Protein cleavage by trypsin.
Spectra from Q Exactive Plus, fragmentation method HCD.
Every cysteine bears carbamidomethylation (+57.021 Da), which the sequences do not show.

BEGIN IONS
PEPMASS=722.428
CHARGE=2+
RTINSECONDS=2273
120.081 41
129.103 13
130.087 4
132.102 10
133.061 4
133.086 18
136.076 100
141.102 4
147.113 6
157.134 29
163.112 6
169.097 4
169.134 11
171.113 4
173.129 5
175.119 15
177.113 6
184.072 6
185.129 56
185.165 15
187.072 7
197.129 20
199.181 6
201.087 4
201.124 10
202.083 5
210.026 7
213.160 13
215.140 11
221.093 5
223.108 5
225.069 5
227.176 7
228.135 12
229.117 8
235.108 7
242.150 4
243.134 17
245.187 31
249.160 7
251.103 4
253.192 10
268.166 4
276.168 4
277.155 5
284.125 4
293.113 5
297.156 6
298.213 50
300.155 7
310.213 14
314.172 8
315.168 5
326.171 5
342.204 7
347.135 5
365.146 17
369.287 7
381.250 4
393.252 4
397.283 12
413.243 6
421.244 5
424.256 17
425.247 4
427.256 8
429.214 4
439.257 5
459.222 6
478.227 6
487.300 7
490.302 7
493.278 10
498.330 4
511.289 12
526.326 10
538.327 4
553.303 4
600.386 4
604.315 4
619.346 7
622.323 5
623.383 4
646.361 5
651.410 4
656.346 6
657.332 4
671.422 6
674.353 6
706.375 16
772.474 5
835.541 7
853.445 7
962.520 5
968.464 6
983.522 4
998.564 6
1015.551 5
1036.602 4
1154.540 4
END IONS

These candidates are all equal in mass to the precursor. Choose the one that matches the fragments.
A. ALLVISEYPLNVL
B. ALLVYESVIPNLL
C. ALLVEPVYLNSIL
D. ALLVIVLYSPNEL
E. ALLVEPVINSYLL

Candidate E. Matched b and y fragment ions: 4 for A, 5 for B, 7 for C, 4 for D and 9 for E.

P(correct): 0.99
Ions assigned:
132.102,y1+
136.076,Y immonium
157.134,a2+
185.129,b2+
227.176,y2-H2O+
245.187,y2+
297.156,INS-H2O internal
298.213,b3+
310.213,PVI internal
315.168,INS internal
326.171,VEP internal
342.204,LVE internal
347.135,NSY-H2O internal
365.146,NSY internal
369.287,a4+
397.283,b4+
424.256,PVIN internal
439.257,LVEP internal
498.330,a5+
511.289,PVINS internal
526.326,b5+
623.383,b6+
674.353,PVINSY internal
835.541,b8+
1036.602,b10+